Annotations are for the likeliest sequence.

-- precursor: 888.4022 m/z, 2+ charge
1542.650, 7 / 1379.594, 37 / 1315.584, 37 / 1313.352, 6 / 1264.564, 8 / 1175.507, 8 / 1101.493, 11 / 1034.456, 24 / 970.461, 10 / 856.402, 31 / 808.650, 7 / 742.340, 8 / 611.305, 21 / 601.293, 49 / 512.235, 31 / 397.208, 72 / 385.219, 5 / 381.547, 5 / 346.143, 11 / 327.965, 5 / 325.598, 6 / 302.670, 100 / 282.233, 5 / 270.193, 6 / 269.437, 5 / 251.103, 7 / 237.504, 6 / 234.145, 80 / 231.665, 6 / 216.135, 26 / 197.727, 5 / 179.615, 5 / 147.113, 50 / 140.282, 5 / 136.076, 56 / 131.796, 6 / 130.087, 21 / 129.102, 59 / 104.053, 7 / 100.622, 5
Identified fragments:
104.053,imm. M
129.102,y1-H2O
130.087,y1-NH3
136.076,imm. Y
147.113,y1
216.135,y2-H2O
234.145,y2
251.103,YS internal
270.193,b2
385.219,b3
397.208,y3
601.293,b5
856.402,precursor-CH4SO 2+
1175.507,y10
1379.594,b12
1542.650,b13
Hits:
- IRDTDMASEM(ox)VNYSK 55%
- IRDTDM(ox)ASEMVNYSK 30%

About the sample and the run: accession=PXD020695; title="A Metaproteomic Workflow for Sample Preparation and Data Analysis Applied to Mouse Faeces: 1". Methodological study of metaproteomics on mouse faeces, assessing sample preparation (with or without low speed centrifugation to remove debris) and data analysis strategies such as metagenome-derived versus single-organism databases and one- versus two-step searches. Metaproteome results are compared with metagenome taxonomy and function. The proteins were cleaved with trypsin. Instrument used: Q Exactive HF. Fragmentation used: HCD.